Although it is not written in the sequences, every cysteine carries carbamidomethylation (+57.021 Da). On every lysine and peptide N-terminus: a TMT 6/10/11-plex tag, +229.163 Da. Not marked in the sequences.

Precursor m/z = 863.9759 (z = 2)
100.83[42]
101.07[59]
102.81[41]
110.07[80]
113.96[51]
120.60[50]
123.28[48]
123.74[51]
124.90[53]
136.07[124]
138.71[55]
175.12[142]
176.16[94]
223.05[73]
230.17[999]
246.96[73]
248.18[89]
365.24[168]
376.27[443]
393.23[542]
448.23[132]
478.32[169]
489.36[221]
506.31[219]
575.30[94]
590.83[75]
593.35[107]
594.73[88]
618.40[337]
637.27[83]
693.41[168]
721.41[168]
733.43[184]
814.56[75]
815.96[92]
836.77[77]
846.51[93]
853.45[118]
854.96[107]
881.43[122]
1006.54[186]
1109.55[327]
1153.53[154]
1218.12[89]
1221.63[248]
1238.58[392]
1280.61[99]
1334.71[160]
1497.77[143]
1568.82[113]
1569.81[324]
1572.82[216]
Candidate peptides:
1. YISQCIDEIK: 0.99
Calculated mass: 1725.9377 Da
Intensity explained: 67%
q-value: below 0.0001
Protein match: AP-3 complex subunit delta domain-containing protein (AP3D1, A0ABI8AS10)
Fragment matches:
101.07: immonium Q
136.07: immonium Y
230.17: intact tag
365.24: a1
376.27: y1
393.23: b1
478.32: a2
489.36: y2
506.31: b2
593.35: b3
618.40: y3
693.41: a4
721.41: b4
733.43: y4
846.51: y5
853.45: a5
854.96: precursor-H2O++
881.43: b5
1006.54: y6
1109.55: b7
1221.63: y8
1238.58: b8
1334.71: y9

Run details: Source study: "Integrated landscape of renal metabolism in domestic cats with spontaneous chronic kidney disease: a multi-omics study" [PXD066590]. Sample origin: Felis catus. The proteins underwent trypsin digestion. The mass spectrometer used for acquisition was Orbitrap Fusion Lumos.